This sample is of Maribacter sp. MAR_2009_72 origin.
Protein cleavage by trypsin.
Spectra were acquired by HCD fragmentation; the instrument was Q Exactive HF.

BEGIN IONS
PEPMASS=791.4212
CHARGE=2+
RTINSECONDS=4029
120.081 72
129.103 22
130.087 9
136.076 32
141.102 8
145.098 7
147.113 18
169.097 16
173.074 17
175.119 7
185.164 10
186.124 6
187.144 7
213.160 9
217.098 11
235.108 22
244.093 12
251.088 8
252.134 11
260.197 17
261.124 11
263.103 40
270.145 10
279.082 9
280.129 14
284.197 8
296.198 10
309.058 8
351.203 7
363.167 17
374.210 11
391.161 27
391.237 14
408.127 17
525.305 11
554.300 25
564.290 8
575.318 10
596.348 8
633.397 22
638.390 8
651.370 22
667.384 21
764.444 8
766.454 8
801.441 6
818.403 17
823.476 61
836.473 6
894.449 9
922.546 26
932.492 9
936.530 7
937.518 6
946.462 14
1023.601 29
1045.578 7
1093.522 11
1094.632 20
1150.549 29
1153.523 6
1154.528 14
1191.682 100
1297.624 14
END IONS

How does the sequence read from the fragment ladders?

For the precursor at m/z 791.4212 in charge state 2+, the neutral mass is 1580.828 Da.

y series, read from the C-terminus, starting from water plus a proton (19.018):
y1 147.113: +128.095 = K
y2 260.197: +113.084 = L/I
y3 391.237: +131.040 = M
y4 554.300: +163.063 = Y
y5 667.384: +113.084 = L/I
y6 766.454: +99.070 = V
y7 823.476: +57.022 = G
y8 922.546: +99.070 = V
y9 1023.601: +101.055 = T
y10 1094.632: +71.031 = A
y11 1191.682: +97.050 = P
The gap from the last y ion to the whole peptide (MH+) is 390.15, which corresponds to an unresolved gap

Start at 1.007 (a proton) and follow the b series from the N-terminus:
b2 263.103: +262.096 = perhaps D + F, or M + M (order unknown)
b3 391.161: +128.058 = Q

Putting the steps together: [262.096 Da]QPATVGVLYMLK. This is not a full sequence. L is written for L/I.

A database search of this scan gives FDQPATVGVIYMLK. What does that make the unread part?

Gap 262.096 -> FD (262.095)
Calculated mass 1580.827 Da; observed 1580.828 Da.

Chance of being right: 99%
Labelled peaks: 147.113: y1+ | 260.197: y2+ | 391.237: y3+ | 554.300: y4+ | 667.384: y5+ | 766.454: y6+ | 823.476: y7+ | 922.546: y8+ | 1023.601: y9+ | 1094.632: y10+ | 1191.682: y11+ | 596.348: y11++ | 263.103: b2+ | 391.161: b3+ | 129.103: y1-H2O+ | 130.087: y1-NH3+ | 374.210: y3-NH3+ | 651.370: y12-H2O++ | 235.108: a2+ | 363.167: a3+ | 141.102: int(PA-CO) | 169.097: int(PA) | 185.164: int(VI-CO) | 213.160: int(VI) | 244.093: int(DQ) | 252.134: int(PAT-H2O) | 270.145: int(PAT) | 525.305: int(PATVGV) | 120.081: F immonium | 136.076: Y immonium